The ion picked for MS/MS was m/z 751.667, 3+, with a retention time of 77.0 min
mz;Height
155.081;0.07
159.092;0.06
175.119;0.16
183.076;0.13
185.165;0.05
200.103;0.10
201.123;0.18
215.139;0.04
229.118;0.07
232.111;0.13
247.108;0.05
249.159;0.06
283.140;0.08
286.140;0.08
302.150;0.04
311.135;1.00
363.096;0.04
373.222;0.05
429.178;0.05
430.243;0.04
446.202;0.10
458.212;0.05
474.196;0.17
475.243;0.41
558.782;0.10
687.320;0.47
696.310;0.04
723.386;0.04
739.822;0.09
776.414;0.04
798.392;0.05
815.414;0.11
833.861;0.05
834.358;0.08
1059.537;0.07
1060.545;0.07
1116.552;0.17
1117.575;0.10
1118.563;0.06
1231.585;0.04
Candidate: (-17.03)-QAQYLGMSC(+57.02)DGPFKPDHYR [near certain]
Modifications: cyclisation to pyroglutamate on the N-terminus and carbamidomethylation on C9
Calculated monoisotopic mass: 2251.9779 Da
Matched intensity: 79%
Cleavages seen: 13 of 18
From protein: Adenosylhomocysteinase (AHCY, P23526)
Observed mass: 2251.979 Da
Order taken from the database: Q1-A2, G6-M7, P12-F13, P15-D16, H17-Y18
Fragment assignments: 175.119 y1, 475.243 y3, 687.320 y5, 815.414 y6, 1059.537 y8, 1116.552 y9, 558.782 y9(2+), 1231.585 y10, 696.310 y11(2+), 739.822 y12(2+), 833.861 y14(2+), 183.076 b2, 311.135 b3, 474.196 b4, 458.212 y3-17, 798.392 y6-17, 155.081 a2, 283.140 a3, 446.202 a4, 200.103 internal AQ, 302.150 internal GPF, 363.096 internal SC(+57.02)D, 373.222 internal PFK, 430.243 internal GPFK, 834.358 y14(2+) isotope, 1060.545 y8 isotope

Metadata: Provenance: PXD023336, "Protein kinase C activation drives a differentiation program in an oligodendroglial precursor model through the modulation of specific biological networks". In terms of species, the sample is from Homo sapiens. The sample: strain: MO3.13 oligodendroglial cell line; material: cells; treatment: untreated control; medium: DMEM high glucose with 10% FBS. The enzyme used for digestion was trypsin. MS2 spectra: HCD, acquired on Q Exactive.